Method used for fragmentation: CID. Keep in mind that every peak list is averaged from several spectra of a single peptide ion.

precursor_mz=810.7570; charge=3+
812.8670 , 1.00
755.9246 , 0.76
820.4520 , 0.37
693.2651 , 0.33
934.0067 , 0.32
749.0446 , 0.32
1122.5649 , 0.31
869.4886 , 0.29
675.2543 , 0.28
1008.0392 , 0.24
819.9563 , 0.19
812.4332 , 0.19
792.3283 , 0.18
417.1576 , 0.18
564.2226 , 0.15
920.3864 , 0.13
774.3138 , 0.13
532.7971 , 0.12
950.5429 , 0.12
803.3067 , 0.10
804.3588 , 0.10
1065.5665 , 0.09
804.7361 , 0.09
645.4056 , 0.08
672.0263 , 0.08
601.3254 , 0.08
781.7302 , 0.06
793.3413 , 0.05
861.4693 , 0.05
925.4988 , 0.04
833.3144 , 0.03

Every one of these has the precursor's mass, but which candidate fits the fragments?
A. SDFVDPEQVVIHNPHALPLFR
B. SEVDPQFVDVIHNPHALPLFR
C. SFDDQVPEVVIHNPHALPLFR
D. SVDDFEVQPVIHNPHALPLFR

Candidate D, SVDDFEVQPVIHNPHALPLFR. Matched b and y ions: 6 for A, 4 for B, 4 for C and 14 for D.

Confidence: very strong, 99%
Matched peaks: b4 at 417.1576, y9++ at 532.7971, b5 at 564.2226, y10++ at 601.3254, y5 at 645.4056, b6-H2O at 675.2543, b6 at 693.2651, y13++ at 755.9246, b7-H2O at 774.3138, y20+++ at 781.7302, b7 at 792.3283, b7 13C at 793.3413, precursor-H2O+++ at 804.7361, y14++ at 819.9563, y14++ 13C at 820.4520, y15++ at 869.4886, b8 at 920.3864, y16-NH3++ at 925.4988, y16++ at 934.0067, y8 at 950.5429, y19++ at 1122.5649